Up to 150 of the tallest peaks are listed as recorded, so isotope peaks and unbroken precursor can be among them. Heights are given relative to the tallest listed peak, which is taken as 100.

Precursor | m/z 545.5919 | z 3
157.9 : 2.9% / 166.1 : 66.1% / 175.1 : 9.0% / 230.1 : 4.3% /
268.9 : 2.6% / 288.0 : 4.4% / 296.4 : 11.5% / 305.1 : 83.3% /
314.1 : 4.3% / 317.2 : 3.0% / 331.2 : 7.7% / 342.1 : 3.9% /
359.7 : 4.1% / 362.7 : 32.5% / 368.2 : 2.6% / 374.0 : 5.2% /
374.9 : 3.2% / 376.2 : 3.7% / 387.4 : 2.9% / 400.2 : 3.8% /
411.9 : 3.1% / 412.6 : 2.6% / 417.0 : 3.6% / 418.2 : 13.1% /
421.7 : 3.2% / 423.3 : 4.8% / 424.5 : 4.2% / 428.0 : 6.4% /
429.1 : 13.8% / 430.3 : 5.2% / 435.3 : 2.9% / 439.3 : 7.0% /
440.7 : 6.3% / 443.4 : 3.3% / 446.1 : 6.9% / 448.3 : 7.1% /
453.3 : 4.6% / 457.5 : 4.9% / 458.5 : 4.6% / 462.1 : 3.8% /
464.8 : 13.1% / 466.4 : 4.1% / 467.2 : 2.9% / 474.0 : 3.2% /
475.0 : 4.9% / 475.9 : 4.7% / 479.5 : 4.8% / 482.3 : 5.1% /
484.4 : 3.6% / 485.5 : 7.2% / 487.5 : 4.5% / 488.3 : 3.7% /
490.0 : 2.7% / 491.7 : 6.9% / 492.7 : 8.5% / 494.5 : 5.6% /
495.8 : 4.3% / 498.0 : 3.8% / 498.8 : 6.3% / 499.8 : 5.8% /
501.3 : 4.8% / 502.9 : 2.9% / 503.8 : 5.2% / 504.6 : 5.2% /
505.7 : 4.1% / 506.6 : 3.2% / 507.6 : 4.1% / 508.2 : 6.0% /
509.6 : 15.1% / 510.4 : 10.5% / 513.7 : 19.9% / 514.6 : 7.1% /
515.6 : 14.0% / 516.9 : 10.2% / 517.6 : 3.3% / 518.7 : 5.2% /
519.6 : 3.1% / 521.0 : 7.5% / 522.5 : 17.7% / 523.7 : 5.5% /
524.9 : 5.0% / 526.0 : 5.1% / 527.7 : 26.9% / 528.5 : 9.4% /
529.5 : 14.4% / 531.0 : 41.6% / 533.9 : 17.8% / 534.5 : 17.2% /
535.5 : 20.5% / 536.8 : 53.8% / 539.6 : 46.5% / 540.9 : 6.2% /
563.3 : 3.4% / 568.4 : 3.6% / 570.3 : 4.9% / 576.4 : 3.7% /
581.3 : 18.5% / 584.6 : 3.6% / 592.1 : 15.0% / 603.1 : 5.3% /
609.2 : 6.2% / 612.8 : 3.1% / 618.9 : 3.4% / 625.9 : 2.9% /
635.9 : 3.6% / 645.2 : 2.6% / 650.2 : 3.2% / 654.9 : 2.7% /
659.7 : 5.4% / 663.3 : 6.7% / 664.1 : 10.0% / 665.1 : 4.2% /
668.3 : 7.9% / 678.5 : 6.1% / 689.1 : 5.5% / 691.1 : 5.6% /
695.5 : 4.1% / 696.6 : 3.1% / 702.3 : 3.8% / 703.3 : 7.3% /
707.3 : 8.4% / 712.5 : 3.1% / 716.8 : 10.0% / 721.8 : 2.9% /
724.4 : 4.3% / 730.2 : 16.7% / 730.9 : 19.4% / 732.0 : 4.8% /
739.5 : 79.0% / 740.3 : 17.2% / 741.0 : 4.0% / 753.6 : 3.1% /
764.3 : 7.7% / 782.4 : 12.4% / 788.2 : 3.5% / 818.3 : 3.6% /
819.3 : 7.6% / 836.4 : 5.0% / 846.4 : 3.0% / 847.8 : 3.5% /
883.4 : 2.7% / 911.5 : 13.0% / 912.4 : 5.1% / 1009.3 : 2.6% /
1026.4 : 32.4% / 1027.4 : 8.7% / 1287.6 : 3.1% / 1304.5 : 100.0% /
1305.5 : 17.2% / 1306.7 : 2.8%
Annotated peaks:
175.1  y_1
331.2  y_2
166.1  y_2++
446.1  y_3
305.1  y_4++
724.4  y_5
362.7  y_5++
527.7  y_8++
317.2  b_1
418.2  b_2
581.3  b_3
668.3  b_4
782.4  b_5
911.5  b_6
1026.4  b_7
513.7  b_7++
1304.5  b_9
730.9  b_10++
429.1  y_3-NH3
592.1  y_4-NH3
707.3  y_5-NH3
539.6  parent-H2O+++
430.3  y_3-NH3 M+1
912.4  b_6 M+1
1027.4  b_7 M+1
1305.5  b_9 M+1
Best match: (+229.16)-STYSNEDYDRR
How sure: 99%
Error: +0.2 ppm; Cleavages seen: 10 of 10; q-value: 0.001; Protein match: Neurabin-2 (PPP1R9B, Q96SB3); Neutral mass: 1633.754 Da; Residues the ladder does not order: none

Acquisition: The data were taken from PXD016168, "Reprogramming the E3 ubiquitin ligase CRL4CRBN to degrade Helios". Sample species: Homo sapiens. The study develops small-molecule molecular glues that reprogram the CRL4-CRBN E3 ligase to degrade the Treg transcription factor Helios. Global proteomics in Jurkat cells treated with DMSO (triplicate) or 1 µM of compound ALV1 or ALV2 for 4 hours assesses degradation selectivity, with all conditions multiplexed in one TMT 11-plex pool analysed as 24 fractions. The sample: run type: fraction series; strain: Jurkat; material: cells; health: T-cell acute lymphoblastic leukemia cell line; time: 4 hours; tmt channels: vehicle (DMSO) x3, ALV1 1 µM, ALV2 1 µM; fraction: 2. Protease: trypsin. Spectra were acquired by CID fragmentation; the instrument was Orbitrap Fusion Lumos. Fragments were measured at unit resolution, so match them within 0.5 m/z.